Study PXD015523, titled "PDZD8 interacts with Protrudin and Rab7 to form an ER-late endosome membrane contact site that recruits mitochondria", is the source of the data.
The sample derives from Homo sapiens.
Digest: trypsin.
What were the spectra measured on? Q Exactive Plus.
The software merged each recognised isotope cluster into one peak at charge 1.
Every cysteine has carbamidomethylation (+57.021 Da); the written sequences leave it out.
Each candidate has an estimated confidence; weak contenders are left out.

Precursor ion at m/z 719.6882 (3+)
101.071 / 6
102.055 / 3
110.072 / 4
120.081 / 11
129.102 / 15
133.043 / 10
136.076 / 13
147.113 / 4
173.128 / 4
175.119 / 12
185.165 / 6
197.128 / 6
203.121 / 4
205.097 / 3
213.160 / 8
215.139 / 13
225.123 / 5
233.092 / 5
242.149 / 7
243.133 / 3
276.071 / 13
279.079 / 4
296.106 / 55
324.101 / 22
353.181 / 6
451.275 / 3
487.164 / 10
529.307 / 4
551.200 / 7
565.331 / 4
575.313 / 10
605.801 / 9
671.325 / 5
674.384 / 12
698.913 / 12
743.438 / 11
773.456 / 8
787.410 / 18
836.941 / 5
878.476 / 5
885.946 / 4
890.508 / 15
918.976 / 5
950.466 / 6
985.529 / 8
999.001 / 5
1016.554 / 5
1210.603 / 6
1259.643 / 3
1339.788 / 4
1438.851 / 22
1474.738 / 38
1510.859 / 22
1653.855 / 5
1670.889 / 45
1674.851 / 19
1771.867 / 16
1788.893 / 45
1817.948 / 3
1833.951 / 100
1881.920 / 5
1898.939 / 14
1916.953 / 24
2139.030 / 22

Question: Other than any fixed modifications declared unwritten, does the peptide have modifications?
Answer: No modifications to list.

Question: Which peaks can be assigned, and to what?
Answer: 175.119 is y1 +R | 575.313 is y5 | 674.384 is y6 +V | 773.456 is y7 +V | 451.275 is y8^2+ +K | 565.331 is y10^2+ +LD | 1339.788 is y12 +PI | 698.913 is y13^2+ +G | 1510.859 is y14 +N | 1670.889 is y15 +C | 1833.951 is y16 +Y | 999.001 is y17^2+ +Y | 324.101 is b2 +CY | 487.164 is b3 +Y | 1653.855 is y15-NH3 | 133.043 is a1 | 296.106 is a2 | 136.076 is imm(Y)

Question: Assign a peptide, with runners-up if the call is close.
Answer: CYYCNGPILDKVVTALDR (almost certain, 99%)

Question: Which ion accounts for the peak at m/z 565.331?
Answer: The signal at m/z 565.331 corresponds to y10^2+, namely the last 10 residues (LDKVVTALDR), charge 2+.

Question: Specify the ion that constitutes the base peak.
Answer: Peak at m/z 1833.951, assigned y16: the last 16 residues (YCNGPILDKVVTALDR), charge 1+.

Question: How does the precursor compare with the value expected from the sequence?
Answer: With a calculated m/z of 719.6871, the error comes to +1.5 ppm.